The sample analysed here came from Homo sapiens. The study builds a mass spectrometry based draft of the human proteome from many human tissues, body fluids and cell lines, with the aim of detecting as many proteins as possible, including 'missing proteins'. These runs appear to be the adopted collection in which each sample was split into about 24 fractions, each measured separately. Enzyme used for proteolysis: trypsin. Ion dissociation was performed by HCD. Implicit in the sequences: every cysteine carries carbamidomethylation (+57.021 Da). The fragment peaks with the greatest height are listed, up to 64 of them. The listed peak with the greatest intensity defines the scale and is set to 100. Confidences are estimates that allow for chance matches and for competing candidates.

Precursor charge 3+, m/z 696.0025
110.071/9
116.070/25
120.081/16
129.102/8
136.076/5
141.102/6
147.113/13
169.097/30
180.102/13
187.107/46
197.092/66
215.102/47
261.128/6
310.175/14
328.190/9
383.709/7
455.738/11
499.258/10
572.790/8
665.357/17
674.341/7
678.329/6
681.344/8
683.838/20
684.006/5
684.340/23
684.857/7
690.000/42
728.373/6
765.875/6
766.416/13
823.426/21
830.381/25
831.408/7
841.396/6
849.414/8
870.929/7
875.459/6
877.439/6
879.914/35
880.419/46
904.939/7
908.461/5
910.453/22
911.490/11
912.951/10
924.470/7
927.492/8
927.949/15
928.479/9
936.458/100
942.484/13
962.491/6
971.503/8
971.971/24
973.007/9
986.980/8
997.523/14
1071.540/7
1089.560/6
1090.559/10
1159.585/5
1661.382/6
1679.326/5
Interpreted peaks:
147.113 y1 +K
665.357 y6
766.416 y7 +T
383.709 y7++
823.426 y8 +G
910.453 y9 +S
455.738 y9++
499.258 y10++ +S
572.790 y11++ +F
765.875 y14++ +RDD
830.381 y15++ +E
879.914 y16++ +V
936.458 y17++ +L
971.971 y18++ +A
215.102 b2 +(ac)-TA
328.190 b3 +L
129.102 y1-H2O
927.949 y17-NH3++
197.092 b2-H2O
310.175 b3-H2O
116.070 a1
187.107 a2
690.000 prec-H2O+++
120.081 Imm-F
880.419 y16++ isotope
Call: (ac)-TALVERDDFSSGTSSRSTK (confidence 0.99)
PTMs: acetylation on the N-terminus; Formula: C85H140N26O35; Intensity explained: 65%; Cleavages seen: 12 of 18; Source protein: Glycerol-3-phosphate dehydrogenase, mitochondrial (GPD2, P43304); Residues: 95-113; Organism: Homo sapiens; Residues the ladder does not order: R6-D8, S14-T18